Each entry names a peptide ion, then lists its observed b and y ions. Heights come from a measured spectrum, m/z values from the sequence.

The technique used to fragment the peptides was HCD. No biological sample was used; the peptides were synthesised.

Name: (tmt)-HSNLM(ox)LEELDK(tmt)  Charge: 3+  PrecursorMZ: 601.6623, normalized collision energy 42
(184.118,2) b1^2; (227.634,3) b2^2; (284.656,100) b3^2; (341.198,72) b4^2; (367.229,19) b1;
(376.276,68) y1; (414.715,36) b5^2; (454.261,12) b2; (491.303,41) y2; (568.304,56) b3;
(604.387,23) y3; (681.388,23) b4; (733.429,15) y4; (828.424,7) b5; (862.472,6) y5;
(975.556,3) y6

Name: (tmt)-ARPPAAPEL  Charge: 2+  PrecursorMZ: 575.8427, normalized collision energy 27
(132.102,3) y1; (261.145,3) y2; (301.207,2) b1; (326.211,2) b4^2; (358.197,75) y3;
(361.729,7) b5^2; (397.248,25) b6^2; (429.234,7) y4; (445.774,15) b7^2; (457.308,12) b2;
(510.295,100) b8^2; (554.361,6) b3; (694.377,11) y7; (722.451,5) b5; (793.488,32) b6;
(850.478,2) y8; (1019.584,2) b8

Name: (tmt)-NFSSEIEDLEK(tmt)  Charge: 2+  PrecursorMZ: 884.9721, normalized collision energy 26
(344.213,40) b1; (376.276,65) y1; (491.282,30) b2; (505.318,22) y2; (578.314,22) b3;
(618.402,100) y3; (665.346,10) b4; (733.429,26) y4; (794.388,33) b5; (862.472,31) y5;
(907.472,21) b6; (975.556,22) y6; (1036.515,17) b7; (1104.599,7) y7; (1151.542,58) b8;
(1191.631,11) y8; (1264.626,8) b9; (1278.663,18) y9; (1393.668,18) b10; (1425.731,13) y10